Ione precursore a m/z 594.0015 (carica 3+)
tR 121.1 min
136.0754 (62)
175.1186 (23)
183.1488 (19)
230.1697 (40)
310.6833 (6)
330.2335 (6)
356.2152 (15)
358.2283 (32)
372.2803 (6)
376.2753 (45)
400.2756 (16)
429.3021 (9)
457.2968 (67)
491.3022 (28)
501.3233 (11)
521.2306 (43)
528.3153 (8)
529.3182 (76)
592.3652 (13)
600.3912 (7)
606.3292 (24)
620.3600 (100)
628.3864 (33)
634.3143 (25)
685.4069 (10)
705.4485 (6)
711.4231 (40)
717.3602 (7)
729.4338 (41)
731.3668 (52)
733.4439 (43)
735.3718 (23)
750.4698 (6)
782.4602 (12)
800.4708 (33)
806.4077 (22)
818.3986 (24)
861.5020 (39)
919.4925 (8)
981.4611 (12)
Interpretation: (+229.16)-QVYIQLAEDDK(+229.16) [0.99]
Precursor mass error: +0.4 ppm
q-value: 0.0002
Measured neutral mass: 1778.983 Da
Peak labels: 620.36: b(3) | 457.30: b(2) | 136.08: imm(Y) | 376.28: y(1) | 733.44: b(4) | 230.17: whole tag | 861.50: b(5) | 358.23: b(1) | 491.30: y(2) | 606.33: y(3) | 735.37: y(4) | 806.41: y(5) | 592.37: a(3) | 429.30: a(2) | 919.49: y(6) | 717.36: y(4)-H2O | 705.45: a(4) | 330.23: a(1)
Probably co-isolated: (+229.16)-GLEVTAYSPLGSSDR, charge 3, m/z 594.32; its peaks: 175.12: y(1) | 400.28: b(2) | 521.23: y(5) | 529.32: b(3) | 628.39: b(4) | 634.31: y(6) | 729.43: b(5) | 731.37: y(7) | 800.47: b(6) | 818.40: y(8) | 981.46: y(9)

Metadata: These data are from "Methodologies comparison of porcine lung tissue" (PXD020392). Organism of origin: Sus scrofa domesticus. Recorded for this sample: material: lung tissue; tmt mix: control and hydrogen sulfide inhalation lung samples; fraction: fraction 4. The proteins were cleaved with trypsin. Note that the data were acquired on Orbitrap Fusion Lumos with HCD fragmentation.